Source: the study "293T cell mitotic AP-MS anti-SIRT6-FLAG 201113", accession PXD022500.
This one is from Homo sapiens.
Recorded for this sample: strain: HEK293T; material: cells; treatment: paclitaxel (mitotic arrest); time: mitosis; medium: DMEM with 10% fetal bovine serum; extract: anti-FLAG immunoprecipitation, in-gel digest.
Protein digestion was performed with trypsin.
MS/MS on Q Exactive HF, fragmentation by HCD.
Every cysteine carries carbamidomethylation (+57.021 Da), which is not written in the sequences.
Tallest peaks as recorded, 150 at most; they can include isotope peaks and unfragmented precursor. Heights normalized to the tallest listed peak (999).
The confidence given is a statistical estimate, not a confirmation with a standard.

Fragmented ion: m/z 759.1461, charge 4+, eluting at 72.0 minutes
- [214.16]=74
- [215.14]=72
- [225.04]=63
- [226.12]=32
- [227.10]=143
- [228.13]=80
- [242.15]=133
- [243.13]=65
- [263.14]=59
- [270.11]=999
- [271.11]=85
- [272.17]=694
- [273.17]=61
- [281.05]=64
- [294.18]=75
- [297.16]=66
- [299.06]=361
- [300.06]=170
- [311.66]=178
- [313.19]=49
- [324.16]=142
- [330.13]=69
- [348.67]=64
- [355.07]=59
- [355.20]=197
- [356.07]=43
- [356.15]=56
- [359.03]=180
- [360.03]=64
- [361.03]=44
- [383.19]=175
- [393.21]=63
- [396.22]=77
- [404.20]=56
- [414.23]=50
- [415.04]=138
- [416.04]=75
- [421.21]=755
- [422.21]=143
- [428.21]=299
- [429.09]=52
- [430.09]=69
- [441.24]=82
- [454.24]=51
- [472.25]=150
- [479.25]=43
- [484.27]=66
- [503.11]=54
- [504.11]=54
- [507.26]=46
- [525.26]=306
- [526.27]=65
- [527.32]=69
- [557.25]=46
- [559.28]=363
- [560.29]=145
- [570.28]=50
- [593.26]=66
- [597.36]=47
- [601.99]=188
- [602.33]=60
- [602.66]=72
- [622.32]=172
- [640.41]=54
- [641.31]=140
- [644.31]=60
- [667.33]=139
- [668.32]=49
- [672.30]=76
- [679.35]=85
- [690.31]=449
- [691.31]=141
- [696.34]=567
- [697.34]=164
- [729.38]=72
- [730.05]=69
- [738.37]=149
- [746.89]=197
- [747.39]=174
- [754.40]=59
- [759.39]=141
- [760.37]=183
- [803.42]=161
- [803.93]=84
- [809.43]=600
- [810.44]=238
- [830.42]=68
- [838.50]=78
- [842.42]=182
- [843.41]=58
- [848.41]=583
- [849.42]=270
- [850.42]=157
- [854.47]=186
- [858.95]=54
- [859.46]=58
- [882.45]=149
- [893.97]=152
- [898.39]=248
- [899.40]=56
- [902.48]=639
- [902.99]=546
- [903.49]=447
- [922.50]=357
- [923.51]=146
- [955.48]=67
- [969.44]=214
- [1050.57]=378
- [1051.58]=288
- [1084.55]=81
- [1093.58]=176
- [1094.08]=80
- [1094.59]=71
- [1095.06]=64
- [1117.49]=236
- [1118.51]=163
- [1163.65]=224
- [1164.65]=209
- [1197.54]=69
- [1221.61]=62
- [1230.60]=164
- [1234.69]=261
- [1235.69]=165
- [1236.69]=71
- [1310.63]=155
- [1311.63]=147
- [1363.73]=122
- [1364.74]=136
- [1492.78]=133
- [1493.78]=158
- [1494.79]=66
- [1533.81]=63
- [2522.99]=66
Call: TPTQPPPEPGDLPTIEEALQIIHSAEPR (98%)
Modifications: none; Chemical formula: C134H213N35O45; Monoisotopic mass: 3032.5455 Da; Mass error: +3.2 ppm; Explained intensity: 68%; Backbone bonds with an ion: 16 of 27; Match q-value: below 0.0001; Species: Homo sapiens
Fragment matches:
y2	272.17
y4	472.25
y5	559.28
y6	696.34
y6²⁺	348.67
y7	809.43
y8	922.50
y9	1050.57
y10	1163.65
y11	1234.69
y12	1363.73
y13	1492.78
y13²⁺	746.89
y16²⁺	902.48
y16³⁺	601.99
y20²⁺	1093.58
y20³⁺	729.38
b4	428.21
b5	525.26
b6	622.32
b8	848.41
b12	1230.60
y4-H2O	454.24
y16-NH3²⁺	893.97
b5-H2O	507.26
b13-NH3	1310.63
internal-LQ-CO	214.16
internal-TI	215.14
internal-QP	226.12
internal-PE	227.10
internal-LQ	242.15
internal-IE	243.13
internal-PGD	270.11
internal-ALQ	313.19
internal-PPE	324.16
internal-EEA	330.13
internal-PGDL	383.19
internal-PPPE	421.21
internal-PTIE	441.24
internal-PTIEE	570.28
internal-PPEPGD	593.26
internal-PTIEEA	641.31
internal-PGD iso1	271.11
y2 iso1	273.17
internal-PPPE iso1	422.21
b5 iso1	526.27
y5 iso1	560.29
y16³⁺ iso1	602.33
y16³⁺ iso2	602.66
y6 iso1	697.34
y13²⁺ iso1	747.39
y7 iso1	810.44
b8 iso1	849.42
b8 iso2	850.42
y16²⁺ iso1	902.99
y16²⁺ iso2	903.49
y8 iso1	923.51
y9 iso1	1051.58
y20²⁺ iso1	1094.08
y20²⁺ iso2	1094.59
y10 iso1	1164.65
y11 iso1	1235.69
y11 iso2	1236.69
b13-NH3 iso1	1311.63
y12 iso1	1364.74
y13 iso1	1493.78
y13 iso2	1494.79